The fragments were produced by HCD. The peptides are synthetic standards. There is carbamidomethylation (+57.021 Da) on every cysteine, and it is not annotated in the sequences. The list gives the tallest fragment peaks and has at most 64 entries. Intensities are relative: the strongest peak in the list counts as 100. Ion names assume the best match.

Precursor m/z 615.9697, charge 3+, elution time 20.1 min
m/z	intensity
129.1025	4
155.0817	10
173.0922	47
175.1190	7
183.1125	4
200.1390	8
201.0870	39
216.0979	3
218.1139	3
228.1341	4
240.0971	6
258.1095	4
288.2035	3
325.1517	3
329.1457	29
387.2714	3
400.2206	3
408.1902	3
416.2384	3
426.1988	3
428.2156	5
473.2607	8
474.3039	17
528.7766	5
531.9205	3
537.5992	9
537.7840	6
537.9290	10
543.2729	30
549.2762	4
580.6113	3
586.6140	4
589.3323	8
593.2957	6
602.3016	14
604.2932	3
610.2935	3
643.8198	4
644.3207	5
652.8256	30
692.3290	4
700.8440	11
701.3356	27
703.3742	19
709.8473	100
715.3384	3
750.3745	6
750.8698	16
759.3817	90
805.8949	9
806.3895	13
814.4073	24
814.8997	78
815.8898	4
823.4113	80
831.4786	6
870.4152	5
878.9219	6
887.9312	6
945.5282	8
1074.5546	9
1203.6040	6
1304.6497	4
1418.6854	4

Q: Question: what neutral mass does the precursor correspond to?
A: Neutral mass = 3 × (m/z − 1.00728) = 1844.887 Da.

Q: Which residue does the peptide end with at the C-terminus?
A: Arginine, R.

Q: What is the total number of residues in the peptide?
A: 16 residues.

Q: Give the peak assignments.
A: 175.1190 = y1 +R, 288.2035 = y2 +L, 387.2714 = y3 +V, 474.3039 = y4 +S, 589.3323 = y5 +D, 703.3742 = y6 +N, 416.2384 = y7²⁺ +K, 473.2607 = y8²⁺ +N, 1074.5546 = y9 +E, 537.7840 = y9²⁺, 1203.6040 = y10 +E, 602.3016 = y10²⁺, 1304.6497 = y11 +T, 652.8256 = y11²⁺, 1418.6854 = y12 +N, 709.8473 = y12²⁺, 759.3817 = y13²⁺ +V, 823.4113 = y14²⁺ +Q, 549.2762 = y14³⁺, 887.9312 = y15²⁺ +E, 201.0870 = b2 +AE, 329.1457 = b3 +Q, 428.2156 = b4 +V, 528.7766 = y9-H2O²⁺, 593.2957 = y10-H2O²⁺, 643.8198 = y11-H2O²⁺, 700.8440 = y12-H2O²⁺, 701.3356 = y12-NH3²⁺, 750.3745 = y13-H2O²⁺, 750.8698 = y13-NH3²⁺, 814.4073 = y14-H2O²⁺, 814.8997 = y14-NH3²⁺, 878.9219 = y15-H2O²⁺, 173.0922 = a2, 400.2206 = a4, 610.2935 = p-NH3³⁺, 200.1390 = int. QV-CO, 216.0979 = int. NT, 228.1341 = int. QV, 240.0971 = int. EQ-H2O, 258.1095 = int. EQ, 644.3207 = y11-H2O²⁺ M+1

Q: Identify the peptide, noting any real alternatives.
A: AEQVNTEENKNDSVLR (very high, 99%)